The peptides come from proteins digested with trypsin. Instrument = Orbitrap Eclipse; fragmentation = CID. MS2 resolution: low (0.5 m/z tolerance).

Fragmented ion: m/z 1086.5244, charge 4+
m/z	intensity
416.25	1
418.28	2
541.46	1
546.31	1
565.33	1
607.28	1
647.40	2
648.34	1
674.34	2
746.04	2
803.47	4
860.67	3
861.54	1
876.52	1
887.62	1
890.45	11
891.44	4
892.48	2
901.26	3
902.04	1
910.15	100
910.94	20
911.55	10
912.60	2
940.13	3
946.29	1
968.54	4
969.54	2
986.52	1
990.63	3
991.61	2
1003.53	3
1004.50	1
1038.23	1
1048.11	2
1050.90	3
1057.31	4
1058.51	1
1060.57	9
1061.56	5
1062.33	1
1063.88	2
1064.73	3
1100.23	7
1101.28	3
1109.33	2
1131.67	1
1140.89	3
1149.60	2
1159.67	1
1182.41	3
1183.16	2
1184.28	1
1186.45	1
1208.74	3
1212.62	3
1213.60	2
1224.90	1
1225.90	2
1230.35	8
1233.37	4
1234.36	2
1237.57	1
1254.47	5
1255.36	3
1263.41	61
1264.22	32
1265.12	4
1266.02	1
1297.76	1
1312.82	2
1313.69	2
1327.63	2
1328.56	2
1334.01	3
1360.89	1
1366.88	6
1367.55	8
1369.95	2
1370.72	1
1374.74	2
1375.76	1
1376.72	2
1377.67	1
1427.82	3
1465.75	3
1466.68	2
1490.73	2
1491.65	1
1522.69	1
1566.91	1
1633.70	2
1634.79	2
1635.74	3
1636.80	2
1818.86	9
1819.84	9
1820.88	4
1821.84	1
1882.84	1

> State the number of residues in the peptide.
37 residues long.

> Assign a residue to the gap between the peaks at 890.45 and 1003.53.
That is a gap of 113.08, so it matches leucine or isoleucine (L/I) (residue mass 113.08).

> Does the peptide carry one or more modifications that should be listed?
Yes. Reportable: a TMTpro tag on the N-terminus and carbamidomethylation on C26.

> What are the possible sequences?
[+304.2071]-LFGGSSDLMDYDNVPTTVFTPLEYGC[+57.0215]VGLSEEEAVAR
ID confidence: 0.99

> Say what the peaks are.
803.47	y7
890.45	y8 +S
1003.53	y9 +L
1060.57	y10 +G
1376.72	y13 +GC[+57.0215]V
940.13	y17++
990.63	y18++ +T
1263.41	y23++
1312.82	y24++ +V
1369.95	y25++ +N
968.54	b7
1212.62	b9 +LM
1327.63	b10 +D
1818.86	b14
910.15	b14++
1233.37	b20++
1100.23	b18-H2O++
969.54	b7 iso1
1004.50	y9 iso1
1061.56	y10 iso1
1213.60	b9 iso1
1377.67	y13 iso1
1819.84	b14 iso1